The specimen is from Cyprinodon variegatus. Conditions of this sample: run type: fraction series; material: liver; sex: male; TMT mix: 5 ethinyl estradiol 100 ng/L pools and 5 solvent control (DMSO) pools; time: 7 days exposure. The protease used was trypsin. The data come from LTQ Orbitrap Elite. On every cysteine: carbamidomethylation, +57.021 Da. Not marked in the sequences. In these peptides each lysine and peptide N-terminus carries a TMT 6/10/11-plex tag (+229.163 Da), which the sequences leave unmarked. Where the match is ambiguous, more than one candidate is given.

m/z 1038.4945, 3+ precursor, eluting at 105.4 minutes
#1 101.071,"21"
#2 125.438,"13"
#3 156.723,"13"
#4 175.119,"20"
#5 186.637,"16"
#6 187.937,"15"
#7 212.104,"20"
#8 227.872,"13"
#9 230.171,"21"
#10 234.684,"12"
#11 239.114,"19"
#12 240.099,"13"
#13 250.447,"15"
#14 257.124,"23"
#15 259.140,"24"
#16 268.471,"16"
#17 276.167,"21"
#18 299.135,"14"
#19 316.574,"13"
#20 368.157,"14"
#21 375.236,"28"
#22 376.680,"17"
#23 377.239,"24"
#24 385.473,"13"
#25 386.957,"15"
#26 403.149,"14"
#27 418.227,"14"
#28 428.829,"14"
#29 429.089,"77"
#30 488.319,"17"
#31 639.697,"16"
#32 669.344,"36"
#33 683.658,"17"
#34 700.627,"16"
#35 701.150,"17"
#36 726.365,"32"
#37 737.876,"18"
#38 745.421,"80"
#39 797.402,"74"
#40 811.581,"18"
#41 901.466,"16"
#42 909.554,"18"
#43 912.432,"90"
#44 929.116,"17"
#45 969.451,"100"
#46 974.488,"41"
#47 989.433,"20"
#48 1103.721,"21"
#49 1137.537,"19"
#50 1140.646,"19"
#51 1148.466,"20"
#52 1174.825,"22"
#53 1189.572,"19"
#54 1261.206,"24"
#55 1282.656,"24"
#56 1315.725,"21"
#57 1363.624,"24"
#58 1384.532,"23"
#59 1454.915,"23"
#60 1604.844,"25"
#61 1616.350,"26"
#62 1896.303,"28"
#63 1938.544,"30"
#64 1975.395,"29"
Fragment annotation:
101.071	immonium Q
175.119	y1
230.171	whole tag
257.124	QQ internal
259.140	y2-NH3
276.167	y2
375.236	y3
377.239	b1
488.319	y4
669.344	b3
726.365	b4
745.421	y6
797.402	b5
912.432	b6
969.451	b7
974.488	y9
1137.537	b9
1189.572	y11
Likeliest peptide: FYEGAN(+0.98)GPATQQQQSSSQGGDQELVTR
Certainty: 0.99
PTMs: deamidation on N6
Elemental formula: C127[13C]4H202N37[15N]O50
Precursor mass error: +2.6 ppm
Bonds covered: 14 of 26
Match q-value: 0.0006
Neutral mass: 3112.462 Da
Order not shown by the fragments: Y2-E3, P8-A9, T10-S16, S17-Q18, G19-D21, Q22-E23